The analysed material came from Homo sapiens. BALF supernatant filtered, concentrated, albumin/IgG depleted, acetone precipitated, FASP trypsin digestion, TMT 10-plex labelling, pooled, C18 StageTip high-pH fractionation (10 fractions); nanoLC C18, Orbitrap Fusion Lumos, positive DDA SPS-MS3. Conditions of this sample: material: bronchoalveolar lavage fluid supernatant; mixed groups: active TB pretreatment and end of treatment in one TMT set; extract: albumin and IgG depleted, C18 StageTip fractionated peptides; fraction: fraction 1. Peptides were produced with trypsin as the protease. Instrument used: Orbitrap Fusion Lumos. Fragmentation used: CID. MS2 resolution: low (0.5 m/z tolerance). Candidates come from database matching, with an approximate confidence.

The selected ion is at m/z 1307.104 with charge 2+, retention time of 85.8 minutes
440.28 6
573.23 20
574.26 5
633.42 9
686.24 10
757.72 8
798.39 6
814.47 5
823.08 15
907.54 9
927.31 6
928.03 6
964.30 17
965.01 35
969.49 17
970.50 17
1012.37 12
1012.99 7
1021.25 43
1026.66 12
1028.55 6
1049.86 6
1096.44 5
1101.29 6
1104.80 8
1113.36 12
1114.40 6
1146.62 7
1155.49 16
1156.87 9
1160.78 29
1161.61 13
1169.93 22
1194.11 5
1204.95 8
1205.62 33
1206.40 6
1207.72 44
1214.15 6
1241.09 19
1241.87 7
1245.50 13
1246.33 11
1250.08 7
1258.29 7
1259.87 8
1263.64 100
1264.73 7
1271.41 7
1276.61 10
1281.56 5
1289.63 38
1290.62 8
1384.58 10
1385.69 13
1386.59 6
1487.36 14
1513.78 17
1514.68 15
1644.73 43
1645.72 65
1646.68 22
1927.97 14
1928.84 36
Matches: {"(tmt)-SHC(cam)IAEVENDEMPADLPSLAAD": "99%"}
Mods: a TMT 6/10/11-plex tag on the N-terminus and carbamidomethylation on C3
Calculated monoisotopic mass: 2612.1937 Da
Explained intensity: 25%
Bond coverage: 9 of 21
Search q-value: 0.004
Protein: Albumin (ALB, P02768)
Taxon: Homo sapiens
Precursor neutral mass: 2612.193 Da
Order taken from the database: S1-A5, N9-D10, P13-D15, P17-D22
Peak identities: 573.23 -> y6; 574.26 -> y6 13C; 686.24 -> y7; 798.39 -> b5; 823.08 -> b12²⁺; 927.31 -> b6; 969.49 -> y10; 1021.25 -> b16²⁺; 1026.66 -> b7; 1155.49 -> b8; 1384.58 -> b10; 1513.78 -> b11; 1514.68 -> b11 13C; 1644.73 -> b12; 1927.97 -> b15